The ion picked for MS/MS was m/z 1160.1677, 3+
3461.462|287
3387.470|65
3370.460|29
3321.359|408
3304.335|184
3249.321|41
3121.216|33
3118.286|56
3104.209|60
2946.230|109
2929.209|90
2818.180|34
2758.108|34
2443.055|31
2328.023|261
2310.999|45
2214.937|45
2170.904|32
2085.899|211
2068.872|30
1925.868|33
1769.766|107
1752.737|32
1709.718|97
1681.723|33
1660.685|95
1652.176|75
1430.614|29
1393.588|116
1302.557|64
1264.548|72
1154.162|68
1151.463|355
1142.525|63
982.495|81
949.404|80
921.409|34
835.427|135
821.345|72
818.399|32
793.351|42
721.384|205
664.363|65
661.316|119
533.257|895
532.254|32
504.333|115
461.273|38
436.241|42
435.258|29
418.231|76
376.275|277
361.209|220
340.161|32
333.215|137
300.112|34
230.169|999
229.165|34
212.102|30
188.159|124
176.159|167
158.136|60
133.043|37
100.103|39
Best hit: [+229.1629]-MGDQC[+57.0215]QSDIEC[+57.0215]RPNQQC[+57.0215]C[+57.0215]FNGC[+57.0215]QK[+229.1629], 99%
Theoretical neutral mass: 3477.4817 Da | Precursor error: -0.1 ppm | Matched intensity: 75% | Cleavages seen: 21 of 23 | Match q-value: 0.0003 | Protein match: WAP domain-containing protein (NEMVEDRAFT_v1g113727, A7SCV5) | Location: 183-206 | Neutral mass: 3477.481 Da | Order not fixed by the main ion series: P13-Q15
Fragment matches: 133.043 is imm. C(cam); 212.102 is int. PN; 230.169 is whole tag; 333.215 is a1; 340.161 is int. PNQ; 361.209 is b1; 376.275 is y1; 418.231 is b2; 504.333 is y2; 533.257 is b3; 661.316 is b4; 664.363 is y3; 721.384 is y4; 793.351 is a5; 818.399 is y5-NH3; 821.345 is b5; 835.427 is y5; 921.409 is a6; 949.404 is b6; 982.495 is y6; 1142.525 is y7; 1151.463 is b8; 1154.162 is precursor-H2O(3+); 1264.548 is b9; 1302.557 is y8; 1393.588 is b10; 1430.614 is y9; 1681.723 is a12; 1709.718 is b12; 1752.737 is y12-NH3; 1769.766 is y12; 1925.868 is y13; 2068.872 is y14-NH3; 2085.899 is y14; 2214.937 is y15; 2310.999 is y16-NH3; 2328.023 is y16; 2443.055 is y17; 2758.108 is b20; 2818.180 is y20; 2929.209 is y21-NH3; 2946.230 is y21; 3118.286 is y23

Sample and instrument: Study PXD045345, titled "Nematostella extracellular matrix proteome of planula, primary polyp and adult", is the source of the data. The origin of the sample is Nematostella vectensis. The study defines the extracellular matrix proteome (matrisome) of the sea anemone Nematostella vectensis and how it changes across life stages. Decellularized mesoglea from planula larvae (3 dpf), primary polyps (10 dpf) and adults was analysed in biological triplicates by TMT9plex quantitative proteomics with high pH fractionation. Experimental condition: material: decellularized mesoglea (extracellular matrix). Proteolysis was carried out with trypsin. Data were collected on Q Exactive.